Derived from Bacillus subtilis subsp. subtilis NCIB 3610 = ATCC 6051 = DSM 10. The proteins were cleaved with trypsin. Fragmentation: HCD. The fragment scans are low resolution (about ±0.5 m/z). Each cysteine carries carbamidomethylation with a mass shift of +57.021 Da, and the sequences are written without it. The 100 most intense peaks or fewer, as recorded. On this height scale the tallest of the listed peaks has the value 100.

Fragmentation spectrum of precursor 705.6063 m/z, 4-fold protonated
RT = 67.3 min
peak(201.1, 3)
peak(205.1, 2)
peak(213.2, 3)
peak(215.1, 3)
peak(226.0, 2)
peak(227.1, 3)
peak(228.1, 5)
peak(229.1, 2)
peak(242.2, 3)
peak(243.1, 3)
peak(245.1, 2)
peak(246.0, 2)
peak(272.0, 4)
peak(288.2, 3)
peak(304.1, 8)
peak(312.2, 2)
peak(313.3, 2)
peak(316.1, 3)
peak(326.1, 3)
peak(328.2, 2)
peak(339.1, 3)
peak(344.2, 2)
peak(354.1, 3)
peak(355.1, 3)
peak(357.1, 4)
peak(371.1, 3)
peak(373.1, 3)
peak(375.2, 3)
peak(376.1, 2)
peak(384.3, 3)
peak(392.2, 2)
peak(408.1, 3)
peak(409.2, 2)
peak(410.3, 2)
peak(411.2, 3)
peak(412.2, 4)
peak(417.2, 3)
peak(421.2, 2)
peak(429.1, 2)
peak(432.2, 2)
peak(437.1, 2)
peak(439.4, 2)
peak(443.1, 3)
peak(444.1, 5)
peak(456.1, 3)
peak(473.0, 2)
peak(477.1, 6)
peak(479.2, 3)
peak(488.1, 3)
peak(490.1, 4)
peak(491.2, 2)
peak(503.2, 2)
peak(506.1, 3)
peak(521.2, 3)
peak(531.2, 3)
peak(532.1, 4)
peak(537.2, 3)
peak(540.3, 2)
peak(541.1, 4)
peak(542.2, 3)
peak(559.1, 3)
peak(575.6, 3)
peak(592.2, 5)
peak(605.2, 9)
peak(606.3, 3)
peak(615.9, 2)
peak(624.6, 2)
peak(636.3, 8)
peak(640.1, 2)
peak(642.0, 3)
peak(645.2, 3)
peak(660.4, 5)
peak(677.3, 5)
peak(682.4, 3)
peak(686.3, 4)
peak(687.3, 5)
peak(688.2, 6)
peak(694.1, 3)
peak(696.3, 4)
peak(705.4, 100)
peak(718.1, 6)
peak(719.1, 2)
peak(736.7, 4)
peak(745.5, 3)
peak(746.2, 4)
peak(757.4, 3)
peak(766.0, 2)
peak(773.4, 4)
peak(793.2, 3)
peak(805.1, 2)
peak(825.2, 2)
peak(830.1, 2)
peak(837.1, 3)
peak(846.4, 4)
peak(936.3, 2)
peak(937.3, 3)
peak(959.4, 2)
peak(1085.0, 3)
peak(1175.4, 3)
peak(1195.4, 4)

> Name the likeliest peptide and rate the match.
#1 GFVAPSGVDLICIPAFTDIQIDGEER	very high

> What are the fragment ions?
490.1 = y4 | 605.2 = y5 | 718.1 = y6 | 846.4 = y7 | 959.4 = y8 | 1175.4 = y10 | 205.1 = b2 | 375.2 = b4 | 559.1 = b6 | 304.1 = y2 or b3 | 606.3 = y5 M+1 | 719.1 = y6 M+1

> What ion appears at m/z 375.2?
The ion observed at m/z 375.2 is b4. It represents the first 4 residues (GFVA), charge 1+.